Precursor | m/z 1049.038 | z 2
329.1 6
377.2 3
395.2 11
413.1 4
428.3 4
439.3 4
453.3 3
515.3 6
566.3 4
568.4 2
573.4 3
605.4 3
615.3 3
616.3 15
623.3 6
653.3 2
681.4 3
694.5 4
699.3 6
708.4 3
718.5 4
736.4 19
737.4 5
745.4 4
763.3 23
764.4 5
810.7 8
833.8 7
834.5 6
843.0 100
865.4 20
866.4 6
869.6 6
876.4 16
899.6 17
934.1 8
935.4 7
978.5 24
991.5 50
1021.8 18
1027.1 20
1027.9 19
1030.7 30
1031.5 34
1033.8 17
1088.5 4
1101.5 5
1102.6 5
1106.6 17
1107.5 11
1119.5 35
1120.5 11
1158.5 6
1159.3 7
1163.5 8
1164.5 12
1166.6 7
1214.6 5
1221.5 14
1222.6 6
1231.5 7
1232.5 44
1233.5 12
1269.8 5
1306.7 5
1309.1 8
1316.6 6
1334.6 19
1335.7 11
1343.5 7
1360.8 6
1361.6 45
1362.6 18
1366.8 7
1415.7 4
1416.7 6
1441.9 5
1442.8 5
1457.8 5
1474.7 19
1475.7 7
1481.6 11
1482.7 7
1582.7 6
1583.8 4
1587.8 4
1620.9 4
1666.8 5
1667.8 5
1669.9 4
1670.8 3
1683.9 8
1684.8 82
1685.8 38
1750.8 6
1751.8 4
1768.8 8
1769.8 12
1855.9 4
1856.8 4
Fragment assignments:
| m/z | ion |
|---|---|
| 843.0 | y15++ |
| 1684.8 | y15+ |
| 991.5 | y9+ |
| 1361.6 | y12+ |
| 1232.5 | y11+ |
| 1685.8 | y15+ isotope |
| 1119.5 | y10+ |
| 978.5 | b9+ |
| 763.3 | y7+ |
| 865.4 | b8+ |
| 1334.6 | b12+ |
| 736.4 | b7+ |
| 1474.7 | y13+ |
| 1362.6 | y12+ isotope |
| 1106.6 | b10+ |
| 899.6 | y16++ |
| 876.4 | y8+ |
| 616.3 | y6+ |
| 1221.5 | b11+ |
| 1233.5 | y11+ isotope |
| 1481.6 | b13+ |
| 1120.5 | y10+ isotope |
| 1107.5 | b10+ isotope |
| 1335.7 | b12+ isotope |
| 395.2 | b4-H2O+ |
| 1768.8 | b16+ |
| 934.1 | y17-H2O++ |
| 1482.7 | b13+ isotope |
| 1475.7 | y13+ isotope |
| 515.3 | y5+ |
| 1750.8 | b16-H2O+ |
| 329.1 | y3+ |
| 623.3 | b6+ |
| 866.4 | b8+ isotope |
| 1222.6 | b11+ isotope |
| 1316.6 | b12-H2O+ |
| 1582.7 | b14+ |
| 1101.5 | y10-H2O+ |
| 1214.6 | y11-H2O+ |
| 1666.8 | y15-H2O+ |
| 764.4 | y7+ isotope |
| 737.4 | b7+ isotope |
| 1306.7 | a12+ |
| 1457.8 | y13-NH3+ |
| 428.3 | y4+ |
| 413.1 | b4+ |
| 1669.9 | b15+ |
| 1583.8 | b14+ isotope |
| 745.4 | y7-H2O+ |
| 1088.5 | b10-H2O+ |
| 718.5 | b7-H2O+ |
| 1856.8 | b17+ isotope |
| 1587.8 | y14+ |
| 1855.9 | b17+ |
| 1670.8 | b15+ isotope |
| 708.4 | a7+ |
| 681.4 | y12++ |
| 605.4 | b6-H2O+ |
Peptide: DPSLPLLELQDIM[Oxidation]TSVSGR[Label:13C(6)15N(4)]
Certainty: 0.99
PTMs: oxidation on M13 and a heavy SILAC label on R19
Formula: C83[13C]6H151N19[15N]4O32S
Matched intensity: 71%
Backbone bonds with an ion: 15 of 18
Source protein: Acetyl-CoA carboxylase 1 (ACACA, Q13085)
Position in protein: 891-909
Observed mass: 2096.061 Da

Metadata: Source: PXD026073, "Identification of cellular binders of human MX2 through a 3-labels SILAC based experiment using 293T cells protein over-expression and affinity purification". Source organism: Homo sapiens. SILAC-labelled 293T cells transfected with tagged constructs; streptavidin affinity purification; pooled samples on SDS-PAGE, in-gel trypsin digestion; nanoLC C18 reversed phase, Orbitrap Velos Pro, data-dependent Top20 CID. Sample details: strain: 293T; material: cell lysate; extract: streptavidin affinity purification. The protease here was trypsin. MS instrument: LTQ Orbitrap Velos. Expect fragment mass errors of up to 0.5 m/z.